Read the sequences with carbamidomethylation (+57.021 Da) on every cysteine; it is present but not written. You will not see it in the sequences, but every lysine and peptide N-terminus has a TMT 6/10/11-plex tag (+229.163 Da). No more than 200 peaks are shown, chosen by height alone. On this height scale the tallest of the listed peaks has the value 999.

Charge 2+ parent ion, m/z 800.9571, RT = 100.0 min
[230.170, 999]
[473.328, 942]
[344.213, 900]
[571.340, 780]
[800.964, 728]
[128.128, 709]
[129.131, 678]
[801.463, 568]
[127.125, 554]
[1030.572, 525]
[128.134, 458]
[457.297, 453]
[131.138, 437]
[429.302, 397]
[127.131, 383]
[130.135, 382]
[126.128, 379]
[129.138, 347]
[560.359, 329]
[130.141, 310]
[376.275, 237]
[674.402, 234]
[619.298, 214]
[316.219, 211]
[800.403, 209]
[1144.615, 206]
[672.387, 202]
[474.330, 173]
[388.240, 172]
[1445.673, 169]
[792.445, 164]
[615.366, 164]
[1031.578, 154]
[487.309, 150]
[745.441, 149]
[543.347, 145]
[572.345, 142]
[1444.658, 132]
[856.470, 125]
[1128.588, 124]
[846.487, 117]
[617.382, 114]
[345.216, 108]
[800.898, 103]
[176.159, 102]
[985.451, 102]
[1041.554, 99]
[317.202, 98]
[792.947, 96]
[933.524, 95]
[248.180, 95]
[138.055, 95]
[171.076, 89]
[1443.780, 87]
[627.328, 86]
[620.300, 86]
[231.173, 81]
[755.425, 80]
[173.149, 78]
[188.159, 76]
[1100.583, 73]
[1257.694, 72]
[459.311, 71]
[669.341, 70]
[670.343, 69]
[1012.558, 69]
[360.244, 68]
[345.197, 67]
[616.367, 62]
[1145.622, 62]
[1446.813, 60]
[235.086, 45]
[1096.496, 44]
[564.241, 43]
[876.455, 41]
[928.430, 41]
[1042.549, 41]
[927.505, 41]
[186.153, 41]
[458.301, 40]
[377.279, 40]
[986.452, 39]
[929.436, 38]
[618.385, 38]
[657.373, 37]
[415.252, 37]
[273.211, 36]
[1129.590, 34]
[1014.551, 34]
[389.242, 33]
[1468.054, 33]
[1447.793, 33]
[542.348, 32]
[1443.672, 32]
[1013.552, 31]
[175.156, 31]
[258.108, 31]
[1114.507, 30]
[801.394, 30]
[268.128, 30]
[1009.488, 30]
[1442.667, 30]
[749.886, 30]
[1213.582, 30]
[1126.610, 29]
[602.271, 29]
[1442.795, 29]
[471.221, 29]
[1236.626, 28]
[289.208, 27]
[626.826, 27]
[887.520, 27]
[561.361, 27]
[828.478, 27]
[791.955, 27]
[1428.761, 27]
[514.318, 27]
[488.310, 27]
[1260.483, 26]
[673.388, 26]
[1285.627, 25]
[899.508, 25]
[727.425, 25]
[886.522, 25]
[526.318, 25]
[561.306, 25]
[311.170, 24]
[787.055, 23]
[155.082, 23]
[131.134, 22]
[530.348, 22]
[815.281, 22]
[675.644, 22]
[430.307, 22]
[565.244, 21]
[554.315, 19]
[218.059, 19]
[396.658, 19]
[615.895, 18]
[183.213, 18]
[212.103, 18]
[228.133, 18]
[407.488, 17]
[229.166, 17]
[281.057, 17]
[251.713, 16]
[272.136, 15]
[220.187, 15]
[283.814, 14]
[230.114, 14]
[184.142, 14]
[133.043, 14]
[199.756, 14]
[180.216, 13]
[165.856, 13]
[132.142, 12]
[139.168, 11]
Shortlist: {"NINPSTANSPK": "99%"}
Modifications: only the fixed ones
Monoisotopic mass: 1599.8986 Da
Mass error: +0.6 ppm
Intensity explained: 69%
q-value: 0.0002
From protein: Transcriptional coactivator YAP1 (YAP1, P46937)
Neutral mass: 1599.900 Da
Stretches of unproven order: none
Labelled peaks:
  126.128 reporter
  127.125 reporter
  127.131 reporter
  128.128 reporter
  128.134 reporter
  129.131 reporter
  129.138 reporter
  130.135 reporter
  130.141 reporter
  131.134 reporter
  131.138 reporter
  132.142 reporter 13C
  212.103 internal NP
  228.133 internal IN
  230.170 cleaved tag
  231.173 cleaved tag 13C
  316.219 a1
  344.213 b1
  345.216 b1 13C
  376.275 y1
  377.279 y1 13C
  429.302 a2
  430.307 a2 13C
  457.297 b2
  458.301 b2 13C
  471.221 internal PSTAN
  473.328 y2
  474.330 y2 13C
  542.348 y3-H2O
  543.347 a3
  554.315 b3-NH3
  560.359 y3
  561.361 y3 13C
  571.340 b3
  572.345 b3 13C
  657.373 y4-NH3
  674.402 y4
  727.425 y5-H2O
  745.441 y5
  755.425 b5
  791.955 precursor-H2O^2+
  792.445 precursor-NH3^2+
  792.947 precursor-NH3^2+ 13C
  828.478 y6-H2O
  846.487 y6
  856.470 b6
  899.508 a7
  927.505 b7
  933.524 y7
  1012.558 y8-H2O
  1013.552 a8
  1014.551 a8 13C
  1030.572 y8
  1031.578 y8 13C
  1041.554 b8
  1042.549 b8 13C
  1100.583 a9
  1126.610 y9-H2O
  1128.588 b9
  1129.590 b9 13C
  1144.615 y9
  1145.622 y9 13C
  1257.694 y10

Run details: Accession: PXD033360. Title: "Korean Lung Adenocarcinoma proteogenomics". Derived from Homo sapiens. Sample details: material: lung tissue; clinical group: never-smoker lung adenocarcinoma without EGFR or ALK alteration; extract: tryptic peptides, high-pH reversed-phase fraction, global proteome; fraction: 1. The digesting enzyme was trypsin. Note that the data were acquired on Q Exactive with HCD fragmentation.